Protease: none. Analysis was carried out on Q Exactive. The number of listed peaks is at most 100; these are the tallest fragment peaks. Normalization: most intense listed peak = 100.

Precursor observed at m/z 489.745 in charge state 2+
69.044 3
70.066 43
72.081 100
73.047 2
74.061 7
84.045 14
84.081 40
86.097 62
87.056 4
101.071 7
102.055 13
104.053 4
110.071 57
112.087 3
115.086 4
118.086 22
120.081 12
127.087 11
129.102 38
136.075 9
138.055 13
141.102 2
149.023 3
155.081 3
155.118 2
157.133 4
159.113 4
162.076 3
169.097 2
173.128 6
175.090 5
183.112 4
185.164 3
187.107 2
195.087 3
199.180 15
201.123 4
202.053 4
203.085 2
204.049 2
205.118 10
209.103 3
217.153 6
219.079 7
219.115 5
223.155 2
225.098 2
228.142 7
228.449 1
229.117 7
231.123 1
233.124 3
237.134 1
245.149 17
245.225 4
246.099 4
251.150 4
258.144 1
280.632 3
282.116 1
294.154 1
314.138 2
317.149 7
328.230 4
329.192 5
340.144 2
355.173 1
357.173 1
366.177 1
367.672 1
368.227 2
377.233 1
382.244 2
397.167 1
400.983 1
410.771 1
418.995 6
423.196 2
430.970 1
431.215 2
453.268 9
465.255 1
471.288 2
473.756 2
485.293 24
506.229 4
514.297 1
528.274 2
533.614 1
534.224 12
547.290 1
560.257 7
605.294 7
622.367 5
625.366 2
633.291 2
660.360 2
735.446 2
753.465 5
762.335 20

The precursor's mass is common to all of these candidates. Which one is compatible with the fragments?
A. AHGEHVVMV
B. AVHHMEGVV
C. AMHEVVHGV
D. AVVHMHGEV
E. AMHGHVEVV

E, peptide AMHGHVEVV. The b and y ions that match come to 2 for A, 3 for B, 3 for C, 1 for D and 9 for E.

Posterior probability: 99%
Fragment matches: 72.081 (immonium V), 84.045 (immonium E-H2O), 102.055 (immonium E), 104.053 (immonium M), 110.071 (immonium H), 118.086 (y1), 175.090 (a2), 203.085 (b2), 217.153 (y2), 294.154 (internal GHV), 317.149 (b6(2+)), 340.144 (b3), 366.177 (internal HVE), 397.167 (b4), 423.196 (internal GHVE), 431.215 (internal HGHV), 506.229 (a5), 534.224 (b5), 605.294 (a6), 633.291 (b6), 762.335 (b7)